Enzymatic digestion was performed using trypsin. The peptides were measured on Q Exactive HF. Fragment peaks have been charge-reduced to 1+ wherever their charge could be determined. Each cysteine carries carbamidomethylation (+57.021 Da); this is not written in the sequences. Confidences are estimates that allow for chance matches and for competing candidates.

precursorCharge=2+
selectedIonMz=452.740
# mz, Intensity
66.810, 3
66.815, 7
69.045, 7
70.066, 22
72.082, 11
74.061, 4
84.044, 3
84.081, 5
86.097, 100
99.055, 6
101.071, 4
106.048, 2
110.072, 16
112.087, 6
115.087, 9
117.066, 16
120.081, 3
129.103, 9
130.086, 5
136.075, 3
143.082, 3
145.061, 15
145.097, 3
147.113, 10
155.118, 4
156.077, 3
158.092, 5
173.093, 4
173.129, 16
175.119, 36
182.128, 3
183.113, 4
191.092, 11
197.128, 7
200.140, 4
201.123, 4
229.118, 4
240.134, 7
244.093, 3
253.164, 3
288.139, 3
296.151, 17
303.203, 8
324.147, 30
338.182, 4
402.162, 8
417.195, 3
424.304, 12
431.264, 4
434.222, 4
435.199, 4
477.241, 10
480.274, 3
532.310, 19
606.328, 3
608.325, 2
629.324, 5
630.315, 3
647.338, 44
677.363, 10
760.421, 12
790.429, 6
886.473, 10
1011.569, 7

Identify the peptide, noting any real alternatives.
GSLDTQGVK, 99%

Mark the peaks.
147.113 y1 | 303.203 y3 | 431.264 y4 | 532.310 y5 | 647.338 y6 | 760.421 y7 | 145.061 b2 | 129.103 y1-H2O | 130.086 y1-NH3 | 629.324 y6-H2O | 630.315 y6-NH3 | 240.134 b3-H2O | 117.066 a2 | 173.129 internal SL-CO | 183.113 internal SL-H2O | 201.123 internal SL | 229.118 internal LD | 402.162 internal DTQG | 72.082 imm(V) | 74.061 imm(T) | 84.044 imm(Q-NH3) | 84.081 imm(K-NH3) | 86.097 imm(L/I) | 101.071 imm(Q)

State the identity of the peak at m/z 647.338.
The ion observed at m/z 647.338 is y6. It represents the last 6 residues (DTQGVK), charge 1+.

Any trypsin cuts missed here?
None were missed.

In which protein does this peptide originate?
Small ribosomal subunit protein uS12 (rpsL, A0ABY3Z3I2), residues 100 to 108.